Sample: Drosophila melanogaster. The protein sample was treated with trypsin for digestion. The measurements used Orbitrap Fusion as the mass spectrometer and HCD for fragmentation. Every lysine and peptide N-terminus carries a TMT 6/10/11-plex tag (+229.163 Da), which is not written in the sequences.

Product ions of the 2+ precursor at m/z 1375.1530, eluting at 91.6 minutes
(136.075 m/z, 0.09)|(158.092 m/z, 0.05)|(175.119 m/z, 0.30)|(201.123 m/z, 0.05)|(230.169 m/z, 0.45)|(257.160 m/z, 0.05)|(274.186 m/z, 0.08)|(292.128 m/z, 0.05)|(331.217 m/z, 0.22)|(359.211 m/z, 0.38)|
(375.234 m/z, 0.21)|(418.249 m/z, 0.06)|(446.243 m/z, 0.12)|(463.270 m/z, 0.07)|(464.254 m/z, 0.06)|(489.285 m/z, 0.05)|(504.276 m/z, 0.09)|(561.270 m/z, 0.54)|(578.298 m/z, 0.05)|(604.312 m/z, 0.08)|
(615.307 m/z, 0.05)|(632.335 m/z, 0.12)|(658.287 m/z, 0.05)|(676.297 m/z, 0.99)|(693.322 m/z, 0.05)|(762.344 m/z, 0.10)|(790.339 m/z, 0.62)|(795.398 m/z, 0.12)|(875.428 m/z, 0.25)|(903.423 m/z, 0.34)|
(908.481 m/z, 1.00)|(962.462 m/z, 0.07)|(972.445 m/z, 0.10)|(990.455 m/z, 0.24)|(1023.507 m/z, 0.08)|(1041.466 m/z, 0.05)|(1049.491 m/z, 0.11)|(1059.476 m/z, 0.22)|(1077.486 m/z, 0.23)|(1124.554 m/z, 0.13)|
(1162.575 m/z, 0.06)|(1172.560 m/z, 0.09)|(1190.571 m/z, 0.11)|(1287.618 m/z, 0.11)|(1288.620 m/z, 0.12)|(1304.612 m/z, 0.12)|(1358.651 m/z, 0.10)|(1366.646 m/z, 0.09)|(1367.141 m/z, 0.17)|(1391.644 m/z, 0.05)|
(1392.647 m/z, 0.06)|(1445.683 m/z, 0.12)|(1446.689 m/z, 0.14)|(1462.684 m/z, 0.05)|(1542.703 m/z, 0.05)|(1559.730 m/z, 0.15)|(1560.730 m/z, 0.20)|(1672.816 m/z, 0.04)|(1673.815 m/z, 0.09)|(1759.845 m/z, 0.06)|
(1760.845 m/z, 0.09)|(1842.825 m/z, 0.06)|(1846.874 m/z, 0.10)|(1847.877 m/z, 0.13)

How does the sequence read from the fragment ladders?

In neutral form, the 2+ precursor at m/z 1375.1530 has a mass of 2748.291 Da.

y series (read from the C-terminus; start 19.018, water plus a proton):
y1 175.119: +156.101 = R
y2 274.186: +99.067 = V
y3 375.234: +101.048 = T
y4 504.276: +129.042 = E
y5 632.335: +128.059 = Q
y6 795.398: +163.063 = Y
y7 908.481: +113.083 = L/I
y8 1023.507: +115.026 = D
y9 1124.554: +101.047 = T
y10 1287.618: +163.064 = Y
y11 1358.651: +71.033 = A
y12 1445.683: +87.032 = S
y13 1559.730: +114.047 = N
y14 1672.816: +113.086 = L/I
y15 1759.845: +87.029 = S
y16 1846.874: +87.029 = S
From the last y ion to the intact peptide (MH+): 902.42 = unidentified residues

The b series is read from the N-terminus and starts from a proton (1.007):
b1 359.211: +358.204 = E with the terminal +229.16
b2 446.243: +87.032 = S
b3 561.270: +115.027 = D
b4 676.297: +115.027 = D
b5 790.339: +114.042 = N
b6 903.423: +113.084 = L/I
b7 990.455: +87.032 = S
b8 1077.486: +87.031 = S
b9 1190.571: +113.085 = L/I
b10 1304.612: +114.041 = N
b11 1391.644: +87.032 = S
b12 1462.684: +71.040 = A

The peptide matched here is ESDDNLSSINSAYTDLYQETVR; its mass is calculated as 2748.293 Da. The mass differences alone cannot distinguish L from I.

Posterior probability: 0.99
Matched peaks: y1 175.119, y2 274.186, y3 375.234, y4 504.276, y5 632.335, y6 795.398, y7 908.481, y8 1023.507, y9 1124.554, y10 1287.618, y11 1358.651, y12 1445.683, y13 1559.730, y14 1672.816, y15 1759.845, y16 1846.874, b1 359.211, b2 446.243, b3 561.270, b4 676.297, b5 790.339, b6 903.423, b7 990.455, b8 1077.486, b9 1190.571, b10 1304.612, b11 1391.644, b12 1462.684, y1-NH3 158.092, y2-NH3 257.160, y5-NH3 615.307, y13-NH3 1542.703, b4-H2O 658.287, b7-H2O 972.445, b8-H2O 1059.476, b9-H2O 1172.560, a1 331.217, a2 418.249, a5 762.344, a6 875.428, a7 962.462, a8 1049.491, a9 1162.575, precursor-NH3++ 1366.646, int. LS 201.123, int. YQ 292.128, Imm-Y 136.075, tag ion 230.169, y10 isotope 1288.620, precursor-NH3++ isotope 1367.141, b11 isotope 1392.647, y12 isotope 1446.689, y13 isotope 1560.730, y14 isotope 1673.815, y15 isotope 1760.845, y16 isotope 1847.877